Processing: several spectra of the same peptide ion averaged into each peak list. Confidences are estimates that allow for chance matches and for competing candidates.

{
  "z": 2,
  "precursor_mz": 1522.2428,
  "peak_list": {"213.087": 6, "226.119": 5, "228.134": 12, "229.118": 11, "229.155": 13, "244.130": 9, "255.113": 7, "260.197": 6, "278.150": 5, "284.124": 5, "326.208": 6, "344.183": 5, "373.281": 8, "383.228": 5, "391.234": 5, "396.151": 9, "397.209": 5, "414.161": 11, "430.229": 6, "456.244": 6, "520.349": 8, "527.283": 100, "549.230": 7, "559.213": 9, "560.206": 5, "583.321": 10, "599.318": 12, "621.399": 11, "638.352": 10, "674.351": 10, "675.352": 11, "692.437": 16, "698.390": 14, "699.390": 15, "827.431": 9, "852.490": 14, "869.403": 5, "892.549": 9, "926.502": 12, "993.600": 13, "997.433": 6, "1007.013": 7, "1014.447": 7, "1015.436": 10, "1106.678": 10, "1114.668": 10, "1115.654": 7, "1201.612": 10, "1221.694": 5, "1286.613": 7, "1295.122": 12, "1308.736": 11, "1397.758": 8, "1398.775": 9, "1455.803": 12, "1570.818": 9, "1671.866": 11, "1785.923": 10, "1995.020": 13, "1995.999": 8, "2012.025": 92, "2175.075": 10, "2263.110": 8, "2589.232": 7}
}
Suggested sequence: EVINPDNSYPENTDFSDITSLATFLLK
Confidence: 0.99
Order not shown by the fragments: E1-V2, I3-N4, P5-S8, P10-E11, S20-L21, L26-K27
Fragment annotation: 213.087 -> int(PD), 228.134 -> int(IN), 229.118 -> b2+, 260.197 -> y2+, 373.281 -> y3+, 414.161 -> int(PDNS), 456.244 -> b4+, 520.349 -> y4+, 621.399 -> y5+, 692.437 -> y6+, 827.431 -> y15-H2O++, 869.403 -> b8+, 892.549 -> y8+, 993.600 -> y9+, 1014.447 -> b9-H2O+, 1015.436 -> b9-NH3+, 1106.678 -> y10+, 1221.694 -> y11+, 1308.736 -> y12+, 1455.803 -> y13+, 1570.818 -> y14+, 1671.866 -> y15+, 1785.923 -> y16+, 1995.020 -> y18-NH3+, 1995.999 -> y18-NH3+ isotope, 2012.025 -> y18+, 2175.075 -> y19+

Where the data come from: The sample analysed here came from Escherichia coli. Fragmentation used: HCD.